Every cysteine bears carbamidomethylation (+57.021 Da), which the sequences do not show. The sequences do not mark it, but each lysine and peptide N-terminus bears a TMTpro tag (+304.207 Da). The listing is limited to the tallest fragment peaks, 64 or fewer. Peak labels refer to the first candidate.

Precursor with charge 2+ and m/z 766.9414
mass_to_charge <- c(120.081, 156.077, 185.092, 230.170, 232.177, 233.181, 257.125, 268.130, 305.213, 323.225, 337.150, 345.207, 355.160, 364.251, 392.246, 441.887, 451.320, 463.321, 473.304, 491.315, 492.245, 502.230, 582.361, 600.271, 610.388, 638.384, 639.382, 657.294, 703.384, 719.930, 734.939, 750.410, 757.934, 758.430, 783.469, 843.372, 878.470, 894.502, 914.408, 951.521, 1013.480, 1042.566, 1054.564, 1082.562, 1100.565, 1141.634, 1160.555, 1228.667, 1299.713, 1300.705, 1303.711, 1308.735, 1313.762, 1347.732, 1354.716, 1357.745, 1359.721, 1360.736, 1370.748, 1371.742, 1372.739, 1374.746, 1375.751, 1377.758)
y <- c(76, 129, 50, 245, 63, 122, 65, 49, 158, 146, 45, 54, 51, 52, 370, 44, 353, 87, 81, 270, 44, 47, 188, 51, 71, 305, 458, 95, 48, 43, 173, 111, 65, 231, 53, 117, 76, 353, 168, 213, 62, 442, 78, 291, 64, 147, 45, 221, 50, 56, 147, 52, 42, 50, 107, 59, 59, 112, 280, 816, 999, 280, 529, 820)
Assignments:
y1	451.320
y2	582.361
y3	639.382
y6	1042.566
y7	1141.634
b1	392.246
b2	491.315
b3	638.384
b5	894.502
b6	951.521
b7	1082.562
y4-17	750.410
y5-17	878.470
b2-18	473.304
a1	364.251
a2	463.321
a3	610.388
a7	1054.564
prec-18^2	757.934
prec-17^2	758.430
imm F	120.081
whole tag	305.213
Best hit: SVFQQGMK
Certainty: 0.99
PTMs: only the fixed ones
Monoisotopic mass: 1531.8678 Da
Measured neutral mass: 1531.868 Da
Order taken from the database: none

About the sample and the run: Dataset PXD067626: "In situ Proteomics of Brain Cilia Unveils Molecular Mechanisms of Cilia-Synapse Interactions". Organism(s): Mus musculus. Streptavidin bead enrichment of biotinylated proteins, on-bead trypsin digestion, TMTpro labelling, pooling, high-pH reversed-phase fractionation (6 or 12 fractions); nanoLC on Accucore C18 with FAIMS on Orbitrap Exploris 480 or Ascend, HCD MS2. Recorded for this sample: extract: streptavidin-enriched biotinylated proteins; fraction: fraction 10. Enzyme used for proteolysis: trypsin. Dissociation method: HCD.